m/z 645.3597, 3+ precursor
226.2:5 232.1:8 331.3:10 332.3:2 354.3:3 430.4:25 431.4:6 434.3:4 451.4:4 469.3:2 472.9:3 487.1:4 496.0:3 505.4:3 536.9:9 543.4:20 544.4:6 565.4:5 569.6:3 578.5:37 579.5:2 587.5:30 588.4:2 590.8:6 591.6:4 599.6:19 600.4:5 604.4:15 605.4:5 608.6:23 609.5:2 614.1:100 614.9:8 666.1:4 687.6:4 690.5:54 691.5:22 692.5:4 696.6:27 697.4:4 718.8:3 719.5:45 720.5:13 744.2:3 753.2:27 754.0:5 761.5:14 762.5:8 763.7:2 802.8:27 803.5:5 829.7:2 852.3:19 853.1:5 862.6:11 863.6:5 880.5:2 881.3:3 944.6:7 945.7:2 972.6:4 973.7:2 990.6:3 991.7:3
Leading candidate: [+304.2054]-EAVDPQQTAFIVVGR
Estimated probability: 99%
PTMs: an iTRAQ 8-plex tag on the N-terminus
Formula: C79[13C]7H140N23[15N]O26
Mass error: -0.2 ppm
Share of listed intensity explained: 83%
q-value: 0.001
Identified fragments: 232.1 -> y2, 331.3 -> y3, 430.4 -> y4, 543.4 -> y5, 690.5 -> y6, 761.5 -> y7, 862.6 -> y8, 990.6 -> y9, 496.0 -> y9^2, 608.6 -> y11^2, 666.1 -> y12^2, 434.3 -> b1, 505.4 -> b2, 604.4 -> b3, 719.5 -> b4, 944.6 -> b6, 536.9 -> b7^2, 587.5 -> b8^2, 696.6 -> b10^2, 753.2 -> b11^2, 802.8 -> b12^2, 852.3 -> b13^2, 972.6 -> y9-H2O, 599.6 -> y11-H2O^2, 578.5 -> b8-H2O^2, 614.1 -> b9-H2O^2, 431.4 -> y4 isotope, 544.4 -> y5 isotope, 605.4 -> b3 isotope, 720.5 -> b4 isotope, 762.5 -> y7 isotope, 863.6 -> y8 isotope, 945.7 -> b6 isotope, 973.7 -> y9-H2O isotope

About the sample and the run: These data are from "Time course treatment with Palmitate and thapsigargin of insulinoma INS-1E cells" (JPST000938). The biological source of the sample is Rattus rattus. The sample: material: INS-1E insulinoma cells; strain: INS-1E. The peptides come from proteins digested with trypsin. Acquisition details: instrument LTQ Orbitrap Velos, fragmentation CID. Fragment masses are of low resolution, good to about 0.5 m/z.